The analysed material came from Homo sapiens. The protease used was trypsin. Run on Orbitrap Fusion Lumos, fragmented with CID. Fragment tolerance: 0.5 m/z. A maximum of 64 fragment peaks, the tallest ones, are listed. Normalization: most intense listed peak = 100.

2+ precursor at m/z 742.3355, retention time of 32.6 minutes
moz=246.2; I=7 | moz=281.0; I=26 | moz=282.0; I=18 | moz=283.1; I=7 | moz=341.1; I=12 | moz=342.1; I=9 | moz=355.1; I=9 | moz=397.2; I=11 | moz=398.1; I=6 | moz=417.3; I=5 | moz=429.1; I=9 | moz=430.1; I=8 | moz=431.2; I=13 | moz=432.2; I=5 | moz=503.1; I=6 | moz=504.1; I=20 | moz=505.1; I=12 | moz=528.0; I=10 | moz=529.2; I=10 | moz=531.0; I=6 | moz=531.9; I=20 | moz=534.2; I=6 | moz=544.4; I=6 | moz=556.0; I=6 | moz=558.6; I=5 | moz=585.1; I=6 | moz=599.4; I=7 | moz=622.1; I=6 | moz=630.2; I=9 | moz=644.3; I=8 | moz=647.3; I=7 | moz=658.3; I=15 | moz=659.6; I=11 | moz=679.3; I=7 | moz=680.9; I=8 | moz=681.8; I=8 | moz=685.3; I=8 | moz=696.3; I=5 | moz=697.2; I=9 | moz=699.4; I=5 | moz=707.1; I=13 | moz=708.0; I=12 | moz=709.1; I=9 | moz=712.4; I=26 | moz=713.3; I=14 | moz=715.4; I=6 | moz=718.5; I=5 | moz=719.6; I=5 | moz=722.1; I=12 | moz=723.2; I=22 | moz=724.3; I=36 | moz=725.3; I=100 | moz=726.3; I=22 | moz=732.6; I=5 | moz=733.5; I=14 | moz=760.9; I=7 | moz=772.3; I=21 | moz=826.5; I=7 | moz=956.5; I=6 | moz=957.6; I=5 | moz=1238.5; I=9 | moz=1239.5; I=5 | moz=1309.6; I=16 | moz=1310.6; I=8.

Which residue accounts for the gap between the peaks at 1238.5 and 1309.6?
A residue mass of 71.0, that of alanine (A), matches the observed gap of 71.1.

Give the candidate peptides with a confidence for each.
  GFPPEAINNFC[Trioxidation]AR, probability 90%

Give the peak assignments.
y_2 (246.2), y_3 (397.2), y_9-H2O++ (534.2), b_6 (599.4), y_5 (658.3), b_7 (712.4), b_7 isotope (713.3), parent-H2O++ (733.5), y_6 (772.3), b_8 (826.5), y_8 (956.5), b_11 (1238.5), b_11 isotope (1239.5), b_12 (1309.6), b_12 isotope (1310.6)

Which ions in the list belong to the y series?
y2, y3, y5, y6 and y8.

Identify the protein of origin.
Glutamine--tRNA ligase (QARS1, P47897), residues 526 to 538.

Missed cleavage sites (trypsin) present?
No missed sites.

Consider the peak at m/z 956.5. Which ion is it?
m/z 956.5 is identified as y_8, representing the last 8 residues (AINNFCAR), charge 1+.